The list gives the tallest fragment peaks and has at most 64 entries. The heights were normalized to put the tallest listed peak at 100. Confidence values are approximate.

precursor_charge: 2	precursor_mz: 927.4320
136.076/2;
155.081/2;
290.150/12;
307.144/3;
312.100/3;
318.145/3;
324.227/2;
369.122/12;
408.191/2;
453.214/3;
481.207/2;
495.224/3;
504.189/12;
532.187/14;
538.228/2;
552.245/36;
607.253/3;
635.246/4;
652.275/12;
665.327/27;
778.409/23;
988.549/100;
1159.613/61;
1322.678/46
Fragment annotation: y2 (307.14) | y3 (408.19) | y4 (495.22) | y5 (552.25) | y6 (665.33) | y7 (778.41) | y9 (988.55) | y11 (1159.61) | y12 (1322.68) | b3 (312.10) | b4 (369.12) | b5 (532.19) | a5 (504.19) | internal-PG (155.08) | internal-PGY (318.15) | internal-PLL (324.23) | internal-PGYY (481.21) | internal-PGYYG (538.23) | internal-PGYYGN (652.28) | imm(Y) (136.08)
Peptide: C[Pyro-carbamidomethyl]APGYYGNPLLIGSTC[Carbamidomethyl]K (prob. 0.70)

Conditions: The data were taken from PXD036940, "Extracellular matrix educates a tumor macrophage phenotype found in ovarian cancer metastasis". Sample source (organism): Homo sapiens. The study asks whether the tumor extracellular matrix directly educates tumor-associated macrophage phenotypes in ovarian cancer omental metastasis. Patient metastatic tissues were decellularized, and their ECM composition was profiled by ECM-focused proteomics; these profiles were grouped into ECM composition groups and related to disease score and immune cell counts. Monocytes were then cultured on the decellularized tissues. Conditions of this sample: clinical group: ovarian cancer metastasis; extract: ECM enrichment, urea solubilization, trypsin digest. Proteins were cut into peptides with trypsin. Acquired on Q Exactive.